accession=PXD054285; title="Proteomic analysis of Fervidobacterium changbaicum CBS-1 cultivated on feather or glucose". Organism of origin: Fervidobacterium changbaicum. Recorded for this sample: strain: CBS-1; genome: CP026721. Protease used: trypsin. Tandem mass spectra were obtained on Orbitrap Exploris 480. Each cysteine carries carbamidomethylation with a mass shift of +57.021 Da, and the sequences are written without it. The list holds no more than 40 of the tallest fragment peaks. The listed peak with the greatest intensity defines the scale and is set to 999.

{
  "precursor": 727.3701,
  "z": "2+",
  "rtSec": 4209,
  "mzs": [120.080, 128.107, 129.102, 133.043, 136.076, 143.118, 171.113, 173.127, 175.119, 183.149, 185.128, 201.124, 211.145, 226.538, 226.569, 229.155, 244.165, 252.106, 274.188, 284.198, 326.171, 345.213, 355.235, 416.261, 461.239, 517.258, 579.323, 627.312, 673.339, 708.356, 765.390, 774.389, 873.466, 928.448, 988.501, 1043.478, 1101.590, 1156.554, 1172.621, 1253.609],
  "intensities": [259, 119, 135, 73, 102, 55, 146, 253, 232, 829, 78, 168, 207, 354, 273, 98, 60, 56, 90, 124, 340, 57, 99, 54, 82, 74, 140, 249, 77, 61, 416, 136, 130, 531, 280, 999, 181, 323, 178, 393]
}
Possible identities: {"VTPIDYGEYLQR": "99%"}
Modifications: none; Mass error: +0.5 ppm; Intensity explained: 62%; Bond coverage: 9 of 11; Organism: Fervidobacterium changbaicum
Fragment matches: 136.076 Y immonium, 173.127 a2, 175.119 y1, 183.149 internal PI-CO, 201.124 b2, 211.145 internal PI, 326.171 internal PID, 416.261 y3, 579.323 y4, 627.312 y10²⁺, 708.356 y5, 765.390 y6, 928.448 y7, 1043.478 y8, 1156.554 y9, 1253.609 y10